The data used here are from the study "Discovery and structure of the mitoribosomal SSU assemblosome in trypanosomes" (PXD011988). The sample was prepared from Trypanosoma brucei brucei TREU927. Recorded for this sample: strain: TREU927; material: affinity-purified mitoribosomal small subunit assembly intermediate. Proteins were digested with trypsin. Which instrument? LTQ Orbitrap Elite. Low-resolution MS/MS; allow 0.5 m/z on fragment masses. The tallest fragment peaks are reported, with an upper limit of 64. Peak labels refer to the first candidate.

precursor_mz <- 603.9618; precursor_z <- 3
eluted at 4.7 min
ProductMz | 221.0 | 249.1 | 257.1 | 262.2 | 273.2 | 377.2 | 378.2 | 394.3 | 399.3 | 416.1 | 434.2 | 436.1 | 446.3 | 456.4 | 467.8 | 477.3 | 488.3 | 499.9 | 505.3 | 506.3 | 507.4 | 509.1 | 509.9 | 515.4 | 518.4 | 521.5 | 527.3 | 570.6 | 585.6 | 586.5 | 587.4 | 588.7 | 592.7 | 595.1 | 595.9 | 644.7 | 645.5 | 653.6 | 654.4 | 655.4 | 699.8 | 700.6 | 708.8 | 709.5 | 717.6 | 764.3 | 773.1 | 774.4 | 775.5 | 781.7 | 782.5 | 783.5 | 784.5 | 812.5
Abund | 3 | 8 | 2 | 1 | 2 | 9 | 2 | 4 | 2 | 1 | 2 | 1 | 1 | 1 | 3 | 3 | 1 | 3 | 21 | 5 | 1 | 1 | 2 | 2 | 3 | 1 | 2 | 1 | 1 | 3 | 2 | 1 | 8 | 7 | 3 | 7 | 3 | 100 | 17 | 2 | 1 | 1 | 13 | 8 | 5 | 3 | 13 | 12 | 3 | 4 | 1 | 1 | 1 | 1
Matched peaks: a2 = 221.0, b2 = 249.1, b3 = 377.2, b3 iso1 = 378.2, a4 = 477.3, y8²⁺ = 499.9, b4 = 505.3, b4 iso1 = 506.3, y11²⁺ = 653.6, y12-H2O²⁺ or y12-NH3²⁺ = 708.8, y12²⁺ = 717.6, y13²⁺ = 781.7
Best candidate: (-17.03)-QHQQPPLSQQQQHSR
Confidence: high, 99%
Theoretical neutral mass: 1808.8666 Da; Precursor mass error: -1.7 ppm; Backbone bonds with an ion: 4 of 14; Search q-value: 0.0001; Neutral mass: 1808.864 Da